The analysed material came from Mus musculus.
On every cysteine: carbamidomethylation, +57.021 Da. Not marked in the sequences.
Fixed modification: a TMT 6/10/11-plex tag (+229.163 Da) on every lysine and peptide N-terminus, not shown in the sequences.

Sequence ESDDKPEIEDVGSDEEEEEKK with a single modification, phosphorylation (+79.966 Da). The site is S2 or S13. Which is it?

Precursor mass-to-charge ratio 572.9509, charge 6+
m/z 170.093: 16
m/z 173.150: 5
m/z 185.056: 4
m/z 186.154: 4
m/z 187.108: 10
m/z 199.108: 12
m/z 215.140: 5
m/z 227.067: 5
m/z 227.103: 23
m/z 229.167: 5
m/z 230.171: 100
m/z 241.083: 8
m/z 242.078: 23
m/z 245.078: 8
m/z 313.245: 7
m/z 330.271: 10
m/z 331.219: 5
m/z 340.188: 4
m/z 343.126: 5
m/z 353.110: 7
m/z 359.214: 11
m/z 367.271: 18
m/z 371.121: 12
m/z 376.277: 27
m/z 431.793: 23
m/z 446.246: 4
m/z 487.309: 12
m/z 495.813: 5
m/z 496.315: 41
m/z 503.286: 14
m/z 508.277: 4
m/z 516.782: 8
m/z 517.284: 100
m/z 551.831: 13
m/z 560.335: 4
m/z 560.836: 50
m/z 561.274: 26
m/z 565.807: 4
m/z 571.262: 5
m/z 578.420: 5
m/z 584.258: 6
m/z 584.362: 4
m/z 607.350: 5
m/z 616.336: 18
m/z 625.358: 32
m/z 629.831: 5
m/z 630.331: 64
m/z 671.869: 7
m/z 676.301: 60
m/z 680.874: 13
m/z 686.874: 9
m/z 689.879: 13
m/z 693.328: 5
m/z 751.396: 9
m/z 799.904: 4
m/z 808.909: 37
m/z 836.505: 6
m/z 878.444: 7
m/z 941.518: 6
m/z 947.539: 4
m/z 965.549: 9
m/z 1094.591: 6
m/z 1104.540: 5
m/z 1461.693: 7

The site turns out to be S13: ESDDKPEIEDVGS(+79.97)DEEEEEKK. There is a fit between b5^2 at 517.284, b7^2 at 630.331 and b4 at 676.301 and S13, and none between b5^2 at 517.284, b7^2 at 630.331 and b4 at 676.301 and S2.

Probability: 0.99
Interpreted peaks: 199.108 = int. PE-28, 227.067 = int. ED-18, 227.103 = int. PE, 230.171 = whole tag, 245.078 = int. ED, 340.188 = int. PEI, 359.214 = b1, 367.271 = y2^2, 376.277 = y1, 431.793 = y3^2, 446.246 = b2, 487.309 = y4-18^2, 496.315 = y4^2, 508.277 = b5-18^2, 517.284 = b5^2, 551.831 = y5-18^2, 560.836 = y5^2, 561.274 = b3, 565.807 = b6^2, 584.258 = int. PEIED, 584.362 = int. KPE, 625.358 = y6^2, 630.331 = b7^2, 676.301 = b4, 680.874 = y7-18^2, 686.874 = b8^2, 689.879 = y7^2, 751.396 = b9^2, 799.904 = b10-18^2, 808.909 = b10^2, 878.444 = b12-17^2